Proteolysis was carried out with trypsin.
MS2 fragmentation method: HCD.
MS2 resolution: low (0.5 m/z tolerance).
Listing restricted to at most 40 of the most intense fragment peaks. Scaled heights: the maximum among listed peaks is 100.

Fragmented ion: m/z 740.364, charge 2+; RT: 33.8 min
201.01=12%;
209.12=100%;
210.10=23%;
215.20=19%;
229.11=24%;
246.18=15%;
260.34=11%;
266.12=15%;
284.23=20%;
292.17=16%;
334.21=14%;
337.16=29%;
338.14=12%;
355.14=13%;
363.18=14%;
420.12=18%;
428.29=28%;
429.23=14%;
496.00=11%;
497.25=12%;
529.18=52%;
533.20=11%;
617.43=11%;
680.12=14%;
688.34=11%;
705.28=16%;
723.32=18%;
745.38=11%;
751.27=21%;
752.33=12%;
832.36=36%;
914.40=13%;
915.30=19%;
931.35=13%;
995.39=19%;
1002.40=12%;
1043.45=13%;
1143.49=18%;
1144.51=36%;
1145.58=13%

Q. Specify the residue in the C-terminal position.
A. It is arginine (R).

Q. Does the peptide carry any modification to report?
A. No modifications to list.

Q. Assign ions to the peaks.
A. 209.12 b2, 337.16 b3, 363.18 y3, 420.12 y4 or b4-H2O, 533.20 y5, 680.12 y6, 751.27 y7, 752.33 y7 13C, 914.40 y8, 1043.45 b9-NH3, 1143.49 y10

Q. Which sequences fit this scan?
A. {"AHQTQYAFIGMGR": 0.99}